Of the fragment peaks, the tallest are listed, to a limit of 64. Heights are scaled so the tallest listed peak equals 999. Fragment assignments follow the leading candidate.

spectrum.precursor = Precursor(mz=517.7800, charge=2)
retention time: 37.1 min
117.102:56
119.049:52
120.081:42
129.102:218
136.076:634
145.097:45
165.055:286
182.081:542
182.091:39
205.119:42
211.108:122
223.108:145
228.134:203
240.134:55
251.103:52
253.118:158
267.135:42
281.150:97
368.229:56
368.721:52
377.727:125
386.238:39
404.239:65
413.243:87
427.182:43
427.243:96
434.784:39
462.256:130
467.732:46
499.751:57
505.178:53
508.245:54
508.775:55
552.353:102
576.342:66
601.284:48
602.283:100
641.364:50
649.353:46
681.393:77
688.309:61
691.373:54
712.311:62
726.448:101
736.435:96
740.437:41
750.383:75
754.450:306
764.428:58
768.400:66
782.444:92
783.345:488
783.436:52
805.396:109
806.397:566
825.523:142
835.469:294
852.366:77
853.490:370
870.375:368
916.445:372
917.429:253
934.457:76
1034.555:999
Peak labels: parent 1034.56 | immonium Y 136.08 | y1 182.08 | a7 754.45 | b8-H2O 835.47 | y2 253.12 | b2-NH3 223.11 | b5 552.35 | b8 2+ 427.24 | b7 782.44 | b6 681.39 | b7-H2O 764.43 | b3 368.23 | b2 240.13 | parent-H2O 2+ 508.78
Peptide call: (-17.03)-QKKAIETAY
Probability correct: 99%
Chemical formula: C47H75N11O15
Calculated monoisotopic mass: 1033.5444 Da
Bond coverage: 6 of 8
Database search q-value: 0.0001
Species: Homo sapiens
Residues whose order the peaks leave open: Q1-K2, A4-I5

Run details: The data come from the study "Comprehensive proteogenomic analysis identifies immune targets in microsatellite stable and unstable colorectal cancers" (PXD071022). Biological source: Homo sapiens. Sample conditions: material: primary tumor tissue (colon); clinical group: colorectal adenocarcinoma; extract: HLA class I peptides (W6/32 immunoprecipitation). The samples were not digested with a protease. Source instrument: Orbitrap Ascend.